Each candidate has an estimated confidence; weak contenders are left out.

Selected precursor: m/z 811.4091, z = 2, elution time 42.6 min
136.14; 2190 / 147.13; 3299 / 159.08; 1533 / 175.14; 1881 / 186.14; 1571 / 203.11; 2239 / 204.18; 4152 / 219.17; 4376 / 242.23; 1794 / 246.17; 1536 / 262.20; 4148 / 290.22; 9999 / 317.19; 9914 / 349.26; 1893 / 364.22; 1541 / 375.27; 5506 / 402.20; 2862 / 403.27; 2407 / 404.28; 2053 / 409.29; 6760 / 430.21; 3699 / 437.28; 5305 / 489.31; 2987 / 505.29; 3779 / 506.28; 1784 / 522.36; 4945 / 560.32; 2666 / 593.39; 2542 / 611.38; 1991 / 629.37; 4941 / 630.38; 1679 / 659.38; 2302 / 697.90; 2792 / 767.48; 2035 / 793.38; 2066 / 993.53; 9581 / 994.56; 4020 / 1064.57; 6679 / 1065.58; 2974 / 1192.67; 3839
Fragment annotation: 147.13 = y1, 175.14 = a2, 186.14 = y2-H2O, 203.11 = b2, 204.18 = y2, 317.19 = b3 or y3, 402.20 = a4, 404.28 = y4, 430.21 = b4, 505.29 = y5, 611.38 = b6-H2O, 629.37 = b6, 630.38 = b6 isotope, 767.48 = y7, 993.53 = y9, 994.56 = y9 isotope, 1064.57 = y10, 1065.58 = y10 isotope, 1192.67 = y11
Interpretation: SDNLKAPEFDTSLGK
Match probability: 99%
Modified residues: none
Elemental formula: C70H112N18O26
Explained intensity: 51%
Bonds covered: 9 of 14
Protein: Complex 1 LYR protein domain-containing protein (Tb10.61.1790, Q388C0)
Organism: Trypanosoma brucei
Precursor neutral mass: 1620.804 Da
Order taken from the database: S1-D2, N3-L4, P7-E8, F9-D10, S12-L13

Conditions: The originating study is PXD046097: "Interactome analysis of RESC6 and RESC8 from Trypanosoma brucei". Derived from Trypanosoma brucei. The study asks how the organizer protein RESC14 shapes protein interactions within the RNA editing substrate binding complex in Trypanosoma brucei mitochondria. RESC6 and RESC8 were TurboID-tagged in a RESC14 RNAi background, biotinylated mitochondrial proteins were pulled down with streptavidin, and the parental 29-13 cells served as the negative control. The sample: strain: procyclic form 29-13; material: mitochondrial extract; extract: streptavidin pulldown of biotinylated proteins; genotype: RESC8-TurboID, RESC14 RNAi. Digestion protease: trypsin. The measurements used Orbitrap Fusion Lumos as the mass spectrometer and HCD for fragmentation. MS2 resolution: low (0.5 m/z tolerance).